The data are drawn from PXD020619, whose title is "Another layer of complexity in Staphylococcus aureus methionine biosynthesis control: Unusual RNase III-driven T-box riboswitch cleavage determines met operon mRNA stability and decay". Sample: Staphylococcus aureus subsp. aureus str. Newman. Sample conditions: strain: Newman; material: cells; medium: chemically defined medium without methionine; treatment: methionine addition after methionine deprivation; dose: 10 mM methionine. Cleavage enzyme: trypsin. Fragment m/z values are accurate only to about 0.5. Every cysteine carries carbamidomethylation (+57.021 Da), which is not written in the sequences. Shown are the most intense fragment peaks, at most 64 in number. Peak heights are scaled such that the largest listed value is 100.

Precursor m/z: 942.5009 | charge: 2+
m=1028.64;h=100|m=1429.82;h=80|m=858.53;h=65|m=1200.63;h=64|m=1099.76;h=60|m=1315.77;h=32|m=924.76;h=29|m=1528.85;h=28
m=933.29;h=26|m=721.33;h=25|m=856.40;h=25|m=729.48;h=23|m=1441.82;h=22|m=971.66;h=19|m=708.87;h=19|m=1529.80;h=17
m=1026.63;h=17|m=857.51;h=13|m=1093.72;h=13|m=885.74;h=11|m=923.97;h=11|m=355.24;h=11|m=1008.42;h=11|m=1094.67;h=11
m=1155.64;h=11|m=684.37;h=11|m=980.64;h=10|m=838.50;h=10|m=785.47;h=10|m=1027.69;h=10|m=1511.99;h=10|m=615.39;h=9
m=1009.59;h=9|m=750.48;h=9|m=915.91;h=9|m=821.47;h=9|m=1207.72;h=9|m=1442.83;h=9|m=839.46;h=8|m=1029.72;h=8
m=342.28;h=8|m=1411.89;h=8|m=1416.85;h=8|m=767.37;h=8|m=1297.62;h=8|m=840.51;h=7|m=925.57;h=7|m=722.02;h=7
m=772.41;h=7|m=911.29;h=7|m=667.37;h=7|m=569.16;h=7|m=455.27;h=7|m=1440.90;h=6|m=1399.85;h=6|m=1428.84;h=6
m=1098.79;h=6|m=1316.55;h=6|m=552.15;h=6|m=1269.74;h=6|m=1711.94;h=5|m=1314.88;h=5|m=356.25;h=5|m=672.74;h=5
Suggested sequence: IGGQVNDTAGIENFITVK[+8.0142] (confidence 0.99)
Modified residues: a heavy SILAC label on K18; Share of listed intensity explained: 63%; Cleavages seen: 12 of 17; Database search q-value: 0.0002; Neutral mass: 1882.987 Da; Residues whose order the peaks leave open: I1-Q4, T16-K18
Fragment assignments: 355.24 is y3+ | 356.25 is b4+ | 455.27 is b5+ | 615.39 is y5+ | 667.37 is b7-NH3+ | 684.37 is b7+ | 729.48 is y6+ | 767.37 is b8-H2O+ | 785.47 is b8+ | 838.50 is b9-H2O+ | 856.40 is b9+ | 858.53 is y7+ | 971.66 is y8+ | 1026.63 is b11+ | 1027.69 is b11+ iso1 | 1028.64 is y9+ | 1029.72 is y9+ iso1 | 1099.76 is y10+ | 1155.64 is b12+ | 1200.63 is y11+ | 1269.74 is b13+ | 1297.62 is y12-H2O+ | 1315.77 is y12+ | 1399.85 is b14-NH3+ | 1411.89 is y13-H2O+ | 1416.85 is b14+ | 1429.82 is y13+ | 1528.85 is y14+ | 1711.94 is b17-H2O+